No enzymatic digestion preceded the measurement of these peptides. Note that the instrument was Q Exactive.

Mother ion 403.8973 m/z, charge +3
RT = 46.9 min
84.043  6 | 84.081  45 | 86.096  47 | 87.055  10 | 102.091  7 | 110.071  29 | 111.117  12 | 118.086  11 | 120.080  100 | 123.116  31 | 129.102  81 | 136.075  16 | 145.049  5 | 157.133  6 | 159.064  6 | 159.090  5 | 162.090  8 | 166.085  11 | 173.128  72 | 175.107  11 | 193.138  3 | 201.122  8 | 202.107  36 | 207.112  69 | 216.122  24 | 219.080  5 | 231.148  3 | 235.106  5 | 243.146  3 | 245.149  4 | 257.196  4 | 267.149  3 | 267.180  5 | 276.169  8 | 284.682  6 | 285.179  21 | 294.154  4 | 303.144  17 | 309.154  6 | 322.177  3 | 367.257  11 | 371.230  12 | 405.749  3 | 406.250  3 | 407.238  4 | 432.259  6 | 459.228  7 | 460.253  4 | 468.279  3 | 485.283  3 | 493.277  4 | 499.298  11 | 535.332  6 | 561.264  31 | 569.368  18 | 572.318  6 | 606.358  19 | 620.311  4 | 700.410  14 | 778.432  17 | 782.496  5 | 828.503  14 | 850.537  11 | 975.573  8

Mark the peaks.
[(166.09, "y1"), (303.14, "y2"), (459.23, "y4"), (572.32, "y5"), (700.41, "y6"), (828.50, "y7"), (975.57, "y8"), (235.11, "b2"), (207.11, "a2"), (294.15, "GVH internal"), (407.24, "IGVH internal"), (84.08, "immonium K-NH3"), (86.10, "immonium L/I"), (110.07, "immonium H"), (120.08, "immonium F")]

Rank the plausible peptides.
SFFKKIGVHF (0.99)

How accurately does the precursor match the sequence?
Calculation gives m/z 403.8975, hence an error of -0.4 ppm.

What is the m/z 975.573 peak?
The peak at m/z 975.573 belongs to y8, i.e. the last 8 residues (FKKIGVHF), charge 1+.